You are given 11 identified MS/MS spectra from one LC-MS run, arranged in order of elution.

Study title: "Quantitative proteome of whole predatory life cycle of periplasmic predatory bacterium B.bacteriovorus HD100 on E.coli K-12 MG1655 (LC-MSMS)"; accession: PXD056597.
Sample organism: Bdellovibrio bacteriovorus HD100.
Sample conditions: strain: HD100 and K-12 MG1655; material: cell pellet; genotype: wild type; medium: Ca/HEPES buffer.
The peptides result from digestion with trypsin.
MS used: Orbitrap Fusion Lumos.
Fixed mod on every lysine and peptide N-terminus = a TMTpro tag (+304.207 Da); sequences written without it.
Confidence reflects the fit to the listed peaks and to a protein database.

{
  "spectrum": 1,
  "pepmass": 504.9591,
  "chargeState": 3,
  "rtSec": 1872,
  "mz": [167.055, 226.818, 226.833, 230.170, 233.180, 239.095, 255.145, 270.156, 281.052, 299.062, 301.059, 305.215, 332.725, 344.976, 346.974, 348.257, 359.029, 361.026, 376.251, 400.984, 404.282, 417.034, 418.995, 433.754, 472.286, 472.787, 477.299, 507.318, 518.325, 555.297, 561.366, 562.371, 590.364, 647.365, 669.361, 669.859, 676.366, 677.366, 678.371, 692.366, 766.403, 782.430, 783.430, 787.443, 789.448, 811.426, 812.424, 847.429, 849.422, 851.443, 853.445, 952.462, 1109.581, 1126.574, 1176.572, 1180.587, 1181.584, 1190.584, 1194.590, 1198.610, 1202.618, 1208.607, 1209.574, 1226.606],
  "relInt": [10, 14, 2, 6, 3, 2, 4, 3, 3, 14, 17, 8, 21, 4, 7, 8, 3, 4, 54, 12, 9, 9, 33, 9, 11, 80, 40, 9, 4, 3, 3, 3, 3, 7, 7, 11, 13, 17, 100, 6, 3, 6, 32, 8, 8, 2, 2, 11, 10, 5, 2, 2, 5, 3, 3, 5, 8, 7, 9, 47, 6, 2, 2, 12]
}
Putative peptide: VNESDKGR
Match confidence: 0.90
Ions assigned:
332.725	y3^2
433.754	y5^2
1109.581	y7
555.297	y7^2
404.282	b1
518.325	b2
647.365	b3
849.422	b5
305.215	tag ion

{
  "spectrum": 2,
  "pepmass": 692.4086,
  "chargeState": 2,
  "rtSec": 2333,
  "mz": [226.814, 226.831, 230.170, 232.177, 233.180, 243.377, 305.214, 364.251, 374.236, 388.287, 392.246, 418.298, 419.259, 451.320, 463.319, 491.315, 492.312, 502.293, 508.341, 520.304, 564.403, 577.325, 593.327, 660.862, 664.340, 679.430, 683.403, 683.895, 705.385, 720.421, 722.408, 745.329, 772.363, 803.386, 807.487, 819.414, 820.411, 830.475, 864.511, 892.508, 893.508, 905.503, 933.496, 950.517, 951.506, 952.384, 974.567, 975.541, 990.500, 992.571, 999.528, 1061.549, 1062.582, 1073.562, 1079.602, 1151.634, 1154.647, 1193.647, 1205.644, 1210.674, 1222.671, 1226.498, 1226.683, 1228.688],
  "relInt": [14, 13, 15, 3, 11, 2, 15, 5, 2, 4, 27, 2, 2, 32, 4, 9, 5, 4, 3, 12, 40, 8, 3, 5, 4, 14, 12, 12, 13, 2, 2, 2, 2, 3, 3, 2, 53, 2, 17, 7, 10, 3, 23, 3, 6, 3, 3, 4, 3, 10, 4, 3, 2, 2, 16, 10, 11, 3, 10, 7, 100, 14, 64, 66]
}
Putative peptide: SQGQDLK
Match confidence: 0.99
Ions assigned:
451.320	y1
564.403	y2
679.430	y3
807.487	y4
864.511	y5
992.571	y6
392.246	b1
520.304	b2
577.325	b3
705.385	b4
820.411	b5
933.496	b6
974.567	y6-H2O
975.541	y6-NH3
502.293	b2-H2O
803.386	b5-NH3
364.251	a1
492.312	a2
905.503	a6
683.403	parent-H2O^2
683.895	parent-NH3^2
305.214	tag ion

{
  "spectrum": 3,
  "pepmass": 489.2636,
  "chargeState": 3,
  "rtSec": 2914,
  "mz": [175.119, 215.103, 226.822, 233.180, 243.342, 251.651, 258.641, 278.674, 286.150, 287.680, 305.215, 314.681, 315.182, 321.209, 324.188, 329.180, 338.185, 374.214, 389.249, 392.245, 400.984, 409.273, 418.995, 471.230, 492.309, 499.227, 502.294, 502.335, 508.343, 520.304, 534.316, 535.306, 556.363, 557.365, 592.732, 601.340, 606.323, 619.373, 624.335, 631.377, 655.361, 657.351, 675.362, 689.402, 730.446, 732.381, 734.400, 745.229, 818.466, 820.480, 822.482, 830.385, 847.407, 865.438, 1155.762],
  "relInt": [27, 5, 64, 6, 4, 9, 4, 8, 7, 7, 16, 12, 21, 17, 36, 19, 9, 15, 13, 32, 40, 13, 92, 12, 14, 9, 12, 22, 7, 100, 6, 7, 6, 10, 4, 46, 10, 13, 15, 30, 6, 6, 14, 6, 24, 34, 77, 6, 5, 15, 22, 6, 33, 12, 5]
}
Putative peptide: SQVDMLNAQR
Match confidence: 0.99
Ions assigned:
175.119	y1
374.214	y3
601.340	y5
732.381	y6
847.407	y7
392.245	b1
520.304	b2
619.373	b3
734.400	b4
865.438	b5
286.150	y2-NH3
471.230	y4-NH3
830.385	y7-NH3
502.294	b2-H2O
492.309	a2
215.103	internal-VD
305.215	tag ion

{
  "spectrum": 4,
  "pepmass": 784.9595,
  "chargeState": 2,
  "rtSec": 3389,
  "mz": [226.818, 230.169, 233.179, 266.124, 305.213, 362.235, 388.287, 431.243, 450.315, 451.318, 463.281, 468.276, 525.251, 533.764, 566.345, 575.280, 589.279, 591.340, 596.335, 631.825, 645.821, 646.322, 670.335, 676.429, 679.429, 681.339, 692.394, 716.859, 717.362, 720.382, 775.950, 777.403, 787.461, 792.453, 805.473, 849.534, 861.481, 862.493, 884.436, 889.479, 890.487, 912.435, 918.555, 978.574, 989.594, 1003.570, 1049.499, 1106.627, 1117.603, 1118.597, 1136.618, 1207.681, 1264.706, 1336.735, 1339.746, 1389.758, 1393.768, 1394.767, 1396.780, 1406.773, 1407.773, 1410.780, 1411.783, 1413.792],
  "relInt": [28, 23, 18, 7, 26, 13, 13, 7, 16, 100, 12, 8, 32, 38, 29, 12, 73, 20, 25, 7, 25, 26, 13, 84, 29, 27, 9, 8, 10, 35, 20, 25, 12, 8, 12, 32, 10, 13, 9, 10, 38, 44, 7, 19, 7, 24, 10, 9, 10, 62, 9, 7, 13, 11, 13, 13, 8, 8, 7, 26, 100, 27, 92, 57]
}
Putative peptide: GTQEGLLDK
Match confidence: 0.99
Ions assigned:
451.318	y1
566.345	y2
679.429	y3
849.534	y5
978.574	y6
1106.627	y7
1207.681	y8
362.235	b1
463.281	b2
591.340	b3
720.382	b4
777.403	b5
890.487	b6
1003.570	b7
1118.597	b8
862.493	a6
775.950	parent-H2O^2
305.213	tag ion
Probably co-isolated: YSDNQHQLAALEPQK/3 at m/z 784.09, with b3 670.335, y3 676.429, y4 805.473, b5 912.435, y5 918.555, y6 989.594, b6 1049.499

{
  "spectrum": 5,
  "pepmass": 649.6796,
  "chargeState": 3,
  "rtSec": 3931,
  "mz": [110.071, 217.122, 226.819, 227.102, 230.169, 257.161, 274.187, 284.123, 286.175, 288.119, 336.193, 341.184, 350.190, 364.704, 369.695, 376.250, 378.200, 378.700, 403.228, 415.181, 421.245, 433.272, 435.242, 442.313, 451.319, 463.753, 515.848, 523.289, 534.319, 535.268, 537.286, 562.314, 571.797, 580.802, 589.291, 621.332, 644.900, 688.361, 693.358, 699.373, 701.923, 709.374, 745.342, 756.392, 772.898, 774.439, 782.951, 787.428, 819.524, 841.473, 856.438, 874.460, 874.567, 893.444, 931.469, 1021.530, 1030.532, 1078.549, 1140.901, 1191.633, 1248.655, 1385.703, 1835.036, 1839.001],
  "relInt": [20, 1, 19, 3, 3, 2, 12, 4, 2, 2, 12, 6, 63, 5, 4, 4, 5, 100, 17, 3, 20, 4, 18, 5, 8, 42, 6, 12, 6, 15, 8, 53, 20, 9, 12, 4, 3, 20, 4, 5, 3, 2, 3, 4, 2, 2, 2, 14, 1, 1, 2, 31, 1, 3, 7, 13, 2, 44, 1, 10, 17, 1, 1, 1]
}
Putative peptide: AGEHGLGFSVVADEVR
Match confidence: 0.99
Ions assigned:
274.187	y2
403.228	y3
589.291	y5
688.361	y6
787.428	y7
874.460	y8
1021.530	y9
1078.549	y10
1191.633	y11
1248.655	y12
1385.703	y13
693.358	y13^2
376.250	b1
433.272	b2
562.314	b3
699.373	b4
350.190	b4^2
756.392	b5
378.700	b5^2
435.242	b6^2
463.753	b7^2
537.286	b8^2
580.802	b9^2
772.898	b13^2
257.161	y2-NH3
341.184	b4-H2O^2
369.695	b5-H2O^2
571.797	b9-H2O^2
621.332	b10-H2O^2
534.319	a3
286.175	internal-SVV
415.181	internal-VADE
110.071	immonium H

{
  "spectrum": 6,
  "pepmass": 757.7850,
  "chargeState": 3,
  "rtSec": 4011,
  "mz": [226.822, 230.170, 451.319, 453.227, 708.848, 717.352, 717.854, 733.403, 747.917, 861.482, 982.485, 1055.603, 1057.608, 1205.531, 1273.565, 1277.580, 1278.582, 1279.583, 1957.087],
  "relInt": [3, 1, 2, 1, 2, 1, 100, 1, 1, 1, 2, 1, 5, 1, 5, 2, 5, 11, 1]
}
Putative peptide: ALEDKAEELNVK
Match confidence: 0.90
Ions assigned:
451.319	y1
733.403	b4
747.917	b8^2
861.482	b10^2

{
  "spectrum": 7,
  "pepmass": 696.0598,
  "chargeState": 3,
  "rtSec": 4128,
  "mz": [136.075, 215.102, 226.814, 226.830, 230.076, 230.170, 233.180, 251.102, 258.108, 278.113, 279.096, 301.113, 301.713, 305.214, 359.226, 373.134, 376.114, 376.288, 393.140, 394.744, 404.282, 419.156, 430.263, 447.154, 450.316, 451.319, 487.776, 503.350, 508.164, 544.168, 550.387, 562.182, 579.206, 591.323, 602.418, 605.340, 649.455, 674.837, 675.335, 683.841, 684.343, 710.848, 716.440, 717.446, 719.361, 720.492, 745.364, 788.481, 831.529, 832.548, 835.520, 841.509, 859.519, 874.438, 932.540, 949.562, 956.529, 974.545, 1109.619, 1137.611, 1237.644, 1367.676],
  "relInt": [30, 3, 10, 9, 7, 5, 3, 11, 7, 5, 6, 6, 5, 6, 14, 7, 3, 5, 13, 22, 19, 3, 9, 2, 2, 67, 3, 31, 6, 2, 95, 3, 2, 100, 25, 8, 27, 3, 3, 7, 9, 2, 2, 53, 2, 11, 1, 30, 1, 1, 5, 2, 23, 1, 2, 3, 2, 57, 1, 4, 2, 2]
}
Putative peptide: VVVDAADYNDAVVK
Match confidence: 0.99
Ions assigned:
451.319	y1
550.387	y2
649.455	y3
720.492	y4
835.520	y5
949.562	y6
404.282	b1
503.350	b2
602.418	b3
717.446	b4
788.481	b5
859.519	b6
974.545	b7
1137.611	b8
932.540	y6-NH3
841.509	b6-H2O
956.529	b7-H2O
376.288	a1
831.529	a6
1109.619	a8
215.102	internal-VD
230.076	internal-ND
251.102	internal-DY-CO
258.108	internal-DAA
278.113	internal-YN
279.096	internal-DY
301.113	internal-NDA
373.134	internal-DAAD
393.140	internal-DYN
508.164	internal-DYND
136.075	immonium Y
305.214	tag ion

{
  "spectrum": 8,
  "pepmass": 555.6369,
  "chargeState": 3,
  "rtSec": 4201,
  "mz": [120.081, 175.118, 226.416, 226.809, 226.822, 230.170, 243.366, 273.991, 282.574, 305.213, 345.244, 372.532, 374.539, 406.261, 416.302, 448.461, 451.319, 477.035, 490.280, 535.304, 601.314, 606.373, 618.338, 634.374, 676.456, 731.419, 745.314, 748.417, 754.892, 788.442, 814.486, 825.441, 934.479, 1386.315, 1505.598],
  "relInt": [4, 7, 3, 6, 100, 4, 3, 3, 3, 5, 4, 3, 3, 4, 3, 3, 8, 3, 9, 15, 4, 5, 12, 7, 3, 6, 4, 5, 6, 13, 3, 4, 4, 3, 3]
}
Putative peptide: TEVNEGLQMLAR
Match confidence: 0.99
Ions assigned:
175.118	y1
490.280	y4
618.338	y5
731.419	y6
788.442	y7
406.261	b1
535.304	b2
634.374	b3
748.417	b4
934.479	b6
601.314	y5-NH3
606.373	a3
305.213	tag ion

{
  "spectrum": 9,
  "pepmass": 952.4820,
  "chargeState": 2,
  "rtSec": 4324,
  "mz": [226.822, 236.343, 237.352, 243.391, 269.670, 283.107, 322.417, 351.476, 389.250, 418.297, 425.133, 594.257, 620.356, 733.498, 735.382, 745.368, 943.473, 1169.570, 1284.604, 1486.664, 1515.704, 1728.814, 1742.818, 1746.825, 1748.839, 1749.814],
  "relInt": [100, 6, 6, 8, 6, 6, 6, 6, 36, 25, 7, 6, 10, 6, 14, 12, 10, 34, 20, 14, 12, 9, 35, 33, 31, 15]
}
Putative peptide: LSDDSSSLSGFDLTR
Match confidence: 0.90
Ions assigned:
389.250	y3
1169.570	y11
1284.604	y12
1486.664	y14
418.297	b1
620.356	b3
735.382	b4
1515.704	b12
943.473	parent-H2O^2

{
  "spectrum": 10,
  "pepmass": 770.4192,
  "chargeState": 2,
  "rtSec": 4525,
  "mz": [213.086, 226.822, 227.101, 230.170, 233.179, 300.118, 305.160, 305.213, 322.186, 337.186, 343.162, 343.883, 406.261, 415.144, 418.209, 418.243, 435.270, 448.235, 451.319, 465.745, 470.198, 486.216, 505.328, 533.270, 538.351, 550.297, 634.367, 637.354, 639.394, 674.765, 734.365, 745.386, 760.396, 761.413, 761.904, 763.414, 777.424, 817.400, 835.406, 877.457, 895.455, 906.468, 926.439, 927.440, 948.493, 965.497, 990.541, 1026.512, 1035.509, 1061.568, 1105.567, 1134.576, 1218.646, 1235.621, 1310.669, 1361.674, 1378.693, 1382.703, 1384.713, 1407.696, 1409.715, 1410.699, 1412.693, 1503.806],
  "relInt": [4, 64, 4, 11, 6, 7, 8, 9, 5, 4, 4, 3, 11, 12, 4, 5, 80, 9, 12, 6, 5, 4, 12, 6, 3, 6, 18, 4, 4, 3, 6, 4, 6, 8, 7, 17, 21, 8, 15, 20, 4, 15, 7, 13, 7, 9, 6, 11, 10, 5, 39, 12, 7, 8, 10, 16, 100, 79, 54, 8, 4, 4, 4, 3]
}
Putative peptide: TVEENLDLFR
Match confidence: 0.99
Ions assigned:
322.186	y2
435.270	y3
550.297	y4
777.424	y6
906.468	y7
1035.509	y8
1134.576	y9
406.261	b1
505.328	b2
634.367	b3
763.414	b4
877.457	b5
990.541	b6
1105.567	b7
1218.646	b8
305.160	y2-NH3
418.243	y3-NH3
533.270	y4-NH3
760.396	y6-NH3
761.413	parent-H2O^2
761.904	parent-NH3^2
343.162	internal-NLD
486.216	internal-EENL
305.213	tag ion

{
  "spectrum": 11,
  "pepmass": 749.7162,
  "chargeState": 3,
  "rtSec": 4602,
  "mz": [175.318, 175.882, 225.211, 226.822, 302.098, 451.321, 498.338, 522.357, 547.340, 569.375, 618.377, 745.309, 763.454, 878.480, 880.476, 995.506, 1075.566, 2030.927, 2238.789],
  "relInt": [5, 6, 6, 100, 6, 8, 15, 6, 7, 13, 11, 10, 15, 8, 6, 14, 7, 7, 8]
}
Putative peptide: IEAFDDLNM(ox)DGHAPLLR
Match confidence: 0.99
Ions assigned:
498.338	y4
569.375	y5
763.454	y7
878.480	y8
547.340	b2
618.377	b3
880.476	b5
995.506	b6
1075.566	y10-CH4SO